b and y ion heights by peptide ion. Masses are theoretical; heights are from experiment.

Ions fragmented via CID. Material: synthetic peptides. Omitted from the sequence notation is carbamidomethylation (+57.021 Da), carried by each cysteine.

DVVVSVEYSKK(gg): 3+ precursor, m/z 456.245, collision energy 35
    576.82 ... 100 [y9^2+]
    527.28 ... 60 [y8^2+]
    215.10 ... 22 [b2]
    477.75 ... 16 [y7^2+]
    314.17 ... 12 [b3]
    384.70 ... 8 [y5^2+]
    413.24 ... 7 [b4]
    434.23 ... 7 [y6^2+]
    626.35 ... 6 [y10^2+]
    639.35 ... 5 [y4]
    261.16 ... 3 [y1]
    320.18 ... 3 [y4^2+]
    476.28 ... 3 [y3]
    553.79 ... 3 [b10^2+]
    768.39 ... 3 [y5]
    389.25 ... 2 [y2]
    599.34 ... 2 [b6]
    954.49 ... 2 [y7]
    500.27 ... 1 [b5]

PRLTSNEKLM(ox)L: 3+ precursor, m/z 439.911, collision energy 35
    593.82 ... 100 [b10^2+]
    520.32 ... 32 [y4]
    399.71 ... 18 [b7^2+]
    649.36 ... 17 [y5]
    335.19 ... 15 [b6^2+]
    555.32 ... 12 [b5]
    382.20 ... 11 [y6^2+]
    278.17 ... 8 [b5^2+]
    468.29 ... 8 [b4]
    132.10 ... 6 [y1]
    392.22 ... 6 [y3]
    763.40 ... 6 [y6]
    234.65 ... 5 [b4^2+]
    279.14 ... 5 [y2]
    425.72 ... 5 [y7^2+]
    254.16 ... 3 [b2]
    463.76 ... 3 [b8^2+]
    610.84 ... 3 [y10^2+]
    669.37 ... 3 [b6]
    798.41 ... 3 [b7]
    367.25 ... 2 [b3]

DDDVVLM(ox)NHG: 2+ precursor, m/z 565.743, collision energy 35
    686.33 ... 100 [y6]
    587.26 ... 81 [y5]
    544.22 ... 69 [b5]
    445.16 ... 51 [b4]
    474.18 ... 27 [y4]
    346.09 ... 20 [b3]
    450.72 ... 15 [y8^2+]
    508.23 ... 15 [y9^2+]
    657.31 ... 14 [b6]
    785.40 ... 14 [y7]
    528.23 ... 12 [b9^2+]
    900.42 ... 10 [y8]
    327.14 ... 7 [y3]
    231.06 ... 5 [b2]
    804.34 ... 5 [b7]
    393.20 ... 3 [y7^2+]
    343.67 ... 1 [y6^2+]

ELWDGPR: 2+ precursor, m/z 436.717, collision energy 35
    329.19 ... 100 [y3]
    315.65 ... 59 [y5^2+]
    444.22 ... 54 [y4]
    630.30 ... 33 [y5]
    272.17 ... 14 [y2]
    243.13 ... 8 [b2]
    175.12 ... 3 [y1]
    429.21 ... 3 [b3]
    544.24 ... 3 [b4]

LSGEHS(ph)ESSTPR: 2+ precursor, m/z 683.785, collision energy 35
    583.73 ... 100 [y10^2+]
    272.17 ... 64 [y2]
    627.24 ... 61 [y11^2+]
    547.28 ... 49 [y5]
    490.70 ... 44 [y8^2+]
    524.25 ... 34 [b5]
    843.32 ... 29 [y7]
    460.25 ... 25 [y4]
    373.22 ... 24 [y3]
    676.33 ... 22 [y6]
    1095.40 ... 19 [b10]
    980.38 ... 17 [y8]
    820.29 ... 15 [b7]
    548.20 ... 11 [b10^2+]
    387.19 ... 8 [b4]
    907.32 ... 8 [b8]
    497.68 ... 7 [b9^2+]
    994.35 ... 7 [b9]
    1166.45 ... 3 [y10]
    555.22 ... 2 [y9^2+]
    596.73 ... 1 [b11^2+]
    691.24 ... 1 [b6]

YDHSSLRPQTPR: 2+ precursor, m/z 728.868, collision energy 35
    590.22 ... 100 [b5]
    598.33 ... 5 [y5]
    703.30 ... 2 [b6]
    859.41 ... 2 [b7]

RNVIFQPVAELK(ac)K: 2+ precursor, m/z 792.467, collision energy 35
    758.43 ... 100 [b6]
    826.50 ... 65 [y7]
    1154.63 ... 63 [b10]
    1267.72 ... 49 [b11]
    630.38 ... 48 [y5]
    954.55 ... 43 [b8]
    1437.82 ... 34 [b12]
    1025.59 ... 33 [b9]
    317.22 ... 31 [y2]
    430.30 ... 24 [y3]
    559.34 ... 15 [y4]
    483.30 ... 14 [b4]
    1101.63 ... 13 [y9]
    719.41 ... 8 [b12^2+]
    729.45 ... 6 [y6]
    513.30 ... 5 [b9^2+]
    577.82 ... 5 [b10^2+]
    657.40 ... 5 [y11^2+]
    1214.71 ... 5 [y10]
    370.22 ... 4 [b3]
    477.78 ... 3 [b8^2+]
    855.48 ... 3 [b7]
    1427.83 ... 3 [y12]
    271.15 ... 2 [b2]
    379.72 ... 2 [b6^2+]
    428.25 ... 2 [b7^2+]
    477.78 ... 2 [y8^2+]
    634.36 ... 2 [b11^2+]
    714.42 ... 2 [y12^2+]
    1313.78 ... 2 [y11]

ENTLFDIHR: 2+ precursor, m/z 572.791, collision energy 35
    687.36 ... 100 [y5]
    540.29 ... 60 [y4]
    458.22 ... 46 [b4]
    800.44 ... 32 [y6]
    425.26 ... 29 [y3]
    312.18 ... 27 [y2]
    451.25 ... 24 [y7^2+]
    901.49 ... 21 [y7]
    508.27 ... 17 [y8^2+]
    244.09 ... 15 [b2]
    345.14 ... 15 [b3]
    970.46 ... 14 [b8]
    175.12 ... 8 [y1]
    400.72 ... 7 [y6^2+]
    485.74 ... 6 [b8^2+]
    720.32 ... 5 [b6]
    605.29 ... 4 [b5]
    344.18 ... 3 [y5^2+]
    833.40 ... 3 [b7]
    270.65 ... 2 [y4^2+]
    1015.53 ... 2 [y8]

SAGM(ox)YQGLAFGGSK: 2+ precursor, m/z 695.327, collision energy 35
    736.40 ... 100 [y8]
    616.29 ... 80 [y12^2+]
    566.29 ... 69 [y6]
    1027.52 ... 67 [y10]
    495.26 ... 49 [y5]
    864.46 ... 48 [y9]
    348.19 ... 32 [y4]
    654.26 ... 32 [b6]
    824.36 ... 20 [b8]
    1042.47 ... 19 [b10]
    895.40 ... 18 [b9]
    587.78 ... 15 [y11^2+]
    363.13 ... 14 [b4]
    679.38 ... 13 [y7]
    526.20 ... 12 [b5]
    651.81 ... 8 [y13^2+]
    1231.58 ... 8 [y12]
    291.17 ... 5 [y3]
    368.70 ... 4 [y8^2+]
    514.26 ... 4 [y10^2+]
    1099.49 ... 4 [b11]
    1243.54 ... 4 [b13]
    216.10 ... 3 [b3]
    1156.51 ... 3 [b12]
    234.14 ... 2 [y2]
    711.28 ... 2 [b7]
    1174.56 ... 2 [y11]

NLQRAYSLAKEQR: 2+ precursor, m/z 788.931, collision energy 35
    1274.69 ... 100 [b11]
    303.18 ... 91 [y2]
    1065.57 ... 80 [y9]
    744.44 ... 61 [y6]
    1145.64 ... 52 [b10]
    1017.55 ... 48 [b9]
    831.47 ... 39 [y7]
    1402.74 ... 36 [b12]
    994.53 ... 34 [y8]
    512.29 ... 30 [b4]
    946.51 ... 27 [b8]
    560.32 ... 25 [y4]
    631.35 ... 25 [y5]
    746.39 ... 25 [b6]
    637.85 ... 20 [b11^2+]
    701.88 ... 16 [b12^2+]
    731.91 ... 16 [y12^2+]
    675.37 ... 14 [y11^2+]
    833.43 ... 14 [b7]
    583.33 ... 11 [b5]
    611.34 ... 11 [y10^2+]
    356.19 ... 9 [b3]
    432.22 ... 9 [y3]
    497.77 ... 9 [y8^2+]
    509.28 ... 9 [b9^2+]
    416.24 ... 7 [y7^2+]
    473.76 ... 7 [b8^2+]
    417.22 ... 5 [b7^2+]
    372.72 ... 2 [y6^2+]
    373.70 ... 2 [b6^2+]

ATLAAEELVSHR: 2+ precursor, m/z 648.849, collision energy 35
    399.21 ... 100 [y3]
    940.48 ... 79 [y8]
    869.45 ... 72 [y7]
    562.81 ... 69 [y10^2+]
    498.28 ... 51 [y4]
    740.40 ... 48 [y6]
    611.36 ... 39 [y5]
    506.26 ... 37 [y9^2+]
    1011.52 ... 35 [y9]
    613.33 ... 17 [y11^2+]
    312.18 ... 15 [y2]
    799.42 ... 14 [b8]
    470.75 ... 12 [y8^2+]
    898.49 ... 12 [b9]
    357.21 ... 9 [b4]
    686.34 ... 9 [b7]
    1124.61 ... 8 [y10]
    286.18 ... 6 [b3]
    428.25 ... 6 [b5]
    557.29 ... 6 [b6]
    1122.58 ... 6 [b11]
    985.52 ... 5 [b10]

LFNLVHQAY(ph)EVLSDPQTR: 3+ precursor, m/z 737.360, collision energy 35
    697.83 ... 100 [b11^2+]
    703.34 ... 91 [y6]
    501.28 ... 66 [y4]
    648.29 ... 63 [b10^2+]
    754.37 ... 51 [b12^2+]
    616.30 ... 48 [y5]
    855.40 ... 43 [b14^2+]
    816.42 ... 36 [y7]
    797.89 ... 25 [b13^2+]
    1295.58 ... 14 [b10]
    583.77 ... 10 [b9^2+]
    1394.65 ... 7 [b11]
    1018.48 ... 6 [b17^2+]
    967.96 ... 5 [b16^2+]
    408.71 ... 4 [y7^2+]
    458.25 ... 3 [y8^2+]
    915.49 ... 3 [y8]
    923.51 ... 3 [b8]
    1166.54 ... 3 [b9]
    276.17 ... 2 [y2]
    724.41 ... 2 [b6]
    903.93 ... 2 [b15^2+]
    975.46 ... 2 [y16^2+]
    1044.53 ... 2 [y9]
    251.14 ... 1 [y4^2+]
    375.20 ... 1 [b3]
    587.36 ... 1 [b5]
    644.28 ... 1 [y10^2+]
    679.80 ... 1 [y11^2+]
    812.36 ... 1 [y13^2+]
    852.47 ... 1 [b7]
    861.90 ... 1 [y14^2+]

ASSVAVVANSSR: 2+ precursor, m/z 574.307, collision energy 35
    732.40 ... 100 [y7]
    633.33 ... 97 [y6]
    463.23 ... 89 [y4]
    534.26 ... 69 [y5]
    803.44 ... 43 [y8]
    515.28 ... 30 [b6]
    614.35 ... 30 [b7]
    495.27 ... 28 [y10^2+]
    685.39 ... 26 [b8]
    416.21 ... 18 [b5]
    175.12 ... 16 [y1]
    538.79 ... 16 [y11^2+]
    451.76 ... 13 [y9^2+]
    886.46 ... 13 [b10]
    973.49 ... 13 [b11]
    262.15 ... 11 [y2]
    349.18 ... 11 [y3]
    345.18 ... 10 [b4]
    799.43 ... 8 [b9]
    902.51 ... 8 [y9]
    402.22 ... 5 [y8^2+]
    246.11 ... 3 [b3]
    317.17 ... 3 [y6^2+]
    989.54 ... 2 [y10]

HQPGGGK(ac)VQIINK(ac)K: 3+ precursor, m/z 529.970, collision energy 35
    522.78 ... 100 [b10^2+]
    544.35 ... 56 [y4]
    466.24 ... 54 [b9^2+]
    657.43 ... 43 [y5]
    402.21 ... 41 [b8^2+]
    579.32 ... 41 [b11^2+]
    431.26 ... 38 [y3]
    785.49 ... 31 [y6]
    352.68 ... 24 [b7^2+]
    442.78 ... 21 [y7^2+]
    704.35 ... 21 [b7]
    393.25 ... 20 [y6^2+]
    803.42 ... 19 [b8]
    477.22 ... 16 [b5]
    636.35 ... 12 [b12^2+]
    317.22 ... 11 [y2]
    721.40 ... 10 [b13^2+]
    931.47 ... 8 [b9]
    661.89 ... 7 [y12^2+]
    884.56 ... 7 [y7]
    272.68 ... 5 [y4^2+]
    329.22 ... 5 [y5^2+]
    584.86 ... 4 [y10^2+]
    266.12 ... 3 [b2]
    556.35 ... 3 [y9^2+]
    613.37 ... 3 [y11^2+]
    725.92 ... 3 [y13^2+]
    267.62 ... 2 [b6^2+]
    420.20 ... 2 [b4]
    1044.56 ... 2 [b10]
    216.13 ... 1 [y3^2+]